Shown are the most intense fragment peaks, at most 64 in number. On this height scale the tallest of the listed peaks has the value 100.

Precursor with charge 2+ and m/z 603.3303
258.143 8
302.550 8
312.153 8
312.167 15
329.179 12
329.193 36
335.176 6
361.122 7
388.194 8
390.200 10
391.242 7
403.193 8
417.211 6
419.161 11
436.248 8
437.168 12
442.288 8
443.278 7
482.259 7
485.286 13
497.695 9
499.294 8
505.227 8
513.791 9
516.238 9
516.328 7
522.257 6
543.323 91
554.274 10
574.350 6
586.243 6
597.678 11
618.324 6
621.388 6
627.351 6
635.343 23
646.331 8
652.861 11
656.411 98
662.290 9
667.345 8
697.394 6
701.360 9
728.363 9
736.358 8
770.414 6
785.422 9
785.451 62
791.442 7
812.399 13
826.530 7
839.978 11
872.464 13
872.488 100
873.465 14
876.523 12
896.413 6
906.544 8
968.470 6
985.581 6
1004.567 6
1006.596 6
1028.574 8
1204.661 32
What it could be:
  YGLSEITLPGR, probability 0.99
Formula: C54H88N14O17
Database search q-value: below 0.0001
Protein match: TonB-linked outer membrane protein, SusC/RagA family (SAMN05444388_12128, A0A1M5VZ16)
Species: Flavobacterium johnsoniae
Measured neutral mass: 1204.646 Da
Ions assigned:
int(GLS)	258.143
y3-NH3	312.167
y3	329.193
b4-H2O	403.193
y5	543.323
y6	656.411
y7	785.451
y8	872.488
y9	985.581

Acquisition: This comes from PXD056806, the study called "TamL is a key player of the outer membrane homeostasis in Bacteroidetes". Material from Flavobacterium johnsoniae was analysed. Experimental condition: medium: CYE medium. The enzyme used for digestion was trypsin. Instrument for these spectra: timsTOF Pro.